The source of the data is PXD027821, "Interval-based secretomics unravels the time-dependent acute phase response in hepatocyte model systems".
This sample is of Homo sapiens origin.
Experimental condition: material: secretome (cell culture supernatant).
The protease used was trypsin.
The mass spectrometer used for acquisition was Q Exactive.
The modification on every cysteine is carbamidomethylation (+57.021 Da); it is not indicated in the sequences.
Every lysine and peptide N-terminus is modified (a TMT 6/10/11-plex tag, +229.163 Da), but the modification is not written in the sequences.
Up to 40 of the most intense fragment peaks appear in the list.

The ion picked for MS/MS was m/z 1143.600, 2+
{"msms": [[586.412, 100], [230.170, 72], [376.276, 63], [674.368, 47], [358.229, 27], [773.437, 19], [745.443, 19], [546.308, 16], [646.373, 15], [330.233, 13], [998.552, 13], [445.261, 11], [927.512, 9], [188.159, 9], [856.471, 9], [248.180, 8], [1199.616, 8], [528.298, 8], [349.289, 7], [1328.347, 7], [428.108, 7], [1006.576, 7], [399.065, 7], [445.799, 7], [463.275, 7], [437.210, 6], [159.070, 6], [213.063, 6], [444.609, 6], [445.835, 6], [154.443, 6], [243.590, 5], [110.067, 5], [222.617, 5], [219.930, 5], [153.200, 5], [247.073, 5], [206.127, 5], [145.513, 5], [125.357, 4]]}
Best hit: QSTQVM[+15.9949]AASMSAFDPLK
Estimated confidence: 55%
Close rivals: QSTQVMAASM[+15.9949]SAFDPLK (prob. 40%)
Source protein: Protein TFG (TFG, Q92734) | Species: Homo sapiens
Peak identities under the best match:
230.170	intact tag
330.233	a1
358.229	b1
376.276	y1
445.261	b2
528.298	b3-H2O
546.308	b3
586.412	y3
646.373	a4
674.368	b4
745.443	a5
773.437	b5
856.471	b6-CH4SO
927.512	b7-CH4SO
998.552	b8-CH4SO
1006.576	y7